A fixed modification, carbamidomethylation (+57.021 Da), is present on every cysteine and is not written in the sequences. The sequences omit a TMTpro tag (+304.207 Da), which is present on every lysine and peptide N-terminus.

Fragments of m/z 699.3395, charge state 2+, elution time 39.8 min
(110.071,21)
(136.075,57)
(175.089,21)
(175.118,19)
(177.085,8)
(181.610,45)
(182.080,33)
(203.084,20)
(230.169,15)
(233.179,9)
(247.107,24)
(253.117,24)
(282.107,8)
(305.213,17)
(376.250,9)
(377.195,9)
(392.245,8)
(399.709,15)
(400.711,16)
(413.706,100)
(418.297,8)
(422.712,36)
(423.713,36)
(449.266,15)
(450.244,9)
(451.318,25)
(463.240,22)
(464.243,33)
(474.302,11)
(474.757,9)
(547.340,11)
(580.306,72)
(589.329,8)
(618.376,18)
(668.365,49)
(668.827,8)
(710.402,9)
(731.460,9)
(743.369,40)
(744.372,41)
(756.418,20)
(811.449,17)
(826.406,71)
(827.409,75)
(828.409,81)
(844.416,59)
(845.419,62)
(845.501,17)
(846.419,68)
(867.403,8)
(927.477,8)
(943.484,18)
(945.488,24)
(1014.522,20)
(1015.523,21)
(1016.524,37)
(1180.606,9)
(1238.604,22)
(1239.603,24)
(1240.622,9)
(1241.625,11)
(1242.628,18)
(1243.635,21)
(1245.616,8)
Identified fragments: 136.075 (Y immonium), 182.080 (y1), 253.117 (y2), 305.213 (intact tag), 392.245 (b1), 449.266 (b2), 580.306 (b3), 743.369 (b4), 826.406 (b5-18), 827.409 (b5-18 13C), 844.416 (b5), 845.419 (b5 13C), 943.484 (b6), 1014.522 (b7), 1015.523 (b7 13C)
Likeliest peptide: SGMYTVAMAY
Probability correct: 0.99
Modified residues: only the fixed ones | Molecular formula: C56[13C]7H97N11[15N]2O18S2 | Monoisotopic mass: 1396.6691 Da | Explained intensity: 35% | Protein: 26S proteasome non-ATPase regulatory subunit 1 (PSMD1, Q99460) | Location: 581-590 | Observed mass: 1396.664 Da | Order not shown by the fragments: none

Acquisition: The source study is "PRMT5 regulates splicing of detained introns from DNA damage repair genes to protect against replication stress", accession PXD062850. This one is from Homo sapiens. The sample: material: Merkel cell carcinoma cells. Protein digestion was performed with trypsin. Mass spectrometer Orbitrap Eclipse, fragmentation HCD.